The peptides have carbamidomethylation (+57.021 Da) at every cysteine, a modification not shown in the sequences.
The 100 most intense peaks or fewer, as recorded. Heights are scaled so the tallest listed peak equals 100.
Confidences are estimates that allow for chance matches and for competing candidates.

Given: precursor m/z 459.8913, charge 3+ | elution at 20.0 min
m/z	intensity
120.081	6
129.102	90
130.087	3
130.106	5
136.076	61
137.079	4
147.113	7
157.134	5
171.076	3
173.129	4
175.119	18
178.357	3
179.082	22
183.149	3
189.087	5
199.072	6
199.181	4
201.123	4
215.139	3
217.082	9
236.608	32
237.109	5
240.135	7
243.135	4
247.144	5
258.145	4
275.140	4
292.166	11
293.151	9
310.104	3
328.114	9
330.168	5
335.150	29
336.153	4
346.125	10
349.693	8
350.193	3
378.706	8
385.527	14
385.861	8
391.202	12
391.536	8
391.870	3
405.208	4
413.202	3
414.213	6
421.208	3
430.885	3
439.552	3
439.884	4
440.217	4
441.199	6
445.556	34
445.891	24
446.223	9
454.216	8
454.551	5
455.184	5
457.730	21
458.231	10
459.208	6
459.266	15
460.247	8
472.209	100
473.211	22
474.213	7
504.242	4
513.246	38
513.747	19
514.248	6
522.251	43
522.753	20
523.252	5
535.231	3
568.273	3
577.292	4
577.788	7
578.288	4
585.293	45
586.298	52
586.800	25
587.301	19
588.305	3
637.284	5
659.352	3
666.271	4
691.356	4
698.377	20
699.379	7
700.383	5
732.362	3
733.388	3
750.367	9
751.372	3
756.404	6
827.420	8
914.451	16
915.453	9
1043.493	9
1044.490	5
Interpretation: [+43.0058]-YKESELIHCR
Match probability: 80%
Interpreted peaks:
immonium Y	136.076
immonium Y+i	137.079
y1	175.119
a1	179.082
internal ES-28	189.087
internal ES-18	199.072
internal EL-28	215.139
internal ES	217.082
y3(2+)	236.608
y3(2+)+i	237.109
internal KE-18	240.135
internal EL	243.135
internal KE	258.145
y4(2+)	293.151
internal ESE-18	328.114
internal SEL	330.168
y2	335.150
y2+i	336.153
internal ESE	346.125
y5(2+)	349.693
y5(2+)+i	350.193
y9(3+)	391.202
y9(3+)+i	391.536
y9(3+)+2i	391.870
y6-18(2+)	405.208
y6(2+)	414.213
parent-17(3+)	454.216
parent-17(3+)+i	454.551
y3-17	455.184
y7(2+)	457.730
y7(2+)+i	458.231
internal ESEL	459.208
y3	472.209
y3+i	473.211
y3+2i	474.213
y8-18(2+)	513.246
y8-18(2+)+i	513.747
y8-18(2+)+2i	514.248
y8(2+)	522.251
y8(2+)+i	522.753
y8(2+)+2i	523.252
y9-18(2+)	577.292
y9-17(2+)	577.788
y9-17(2+)+i	578.288
y4	585.293
y9(2+)	586.298
y9(2+)+i	586.800
y9(2+)+2i	587.301
y5	698.377
y5+i	699.379
y5+2i	700.383
y6	827.420
y7	914.451
y7+i	915.453
y8	1043.493
y8+i	1044.490

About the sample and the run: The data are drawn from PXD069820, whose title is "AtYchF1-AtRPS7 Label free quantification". Source organism: Arabidopsis thaliana. Recorded for this sample: material: whole seedlings; time: 11 days old. The sample was digested using trypsin. Spectra were acquired by HCD fragmentation; the instrument was Orbitrap Fusion Lumos.